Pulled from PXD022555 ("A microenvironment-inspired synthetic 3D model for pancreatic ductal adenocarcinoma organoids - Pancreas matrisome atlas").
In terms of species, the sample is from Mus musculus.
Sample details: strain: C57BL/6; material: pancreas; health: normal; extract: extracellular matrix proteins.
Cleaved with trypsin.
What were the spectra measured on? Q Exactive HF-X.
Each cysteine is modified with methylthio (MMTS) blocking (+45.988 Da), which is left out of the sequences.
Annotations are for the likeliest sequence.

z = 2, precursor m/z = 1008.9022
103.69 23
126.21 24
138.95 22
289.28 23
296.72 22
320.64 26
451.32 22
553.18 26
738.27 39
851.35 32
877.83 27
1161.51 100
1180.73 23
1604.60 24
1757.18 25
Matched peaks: 553.18 -> y4, 738.27 -> y6, 851.35 -> y7, 1161.51 -> y10
Assignment: ATGQCSCLPNVIGQNCDR 0.60; else another sequence or form 0.40
Precursor neutral mass: 2015.790 Da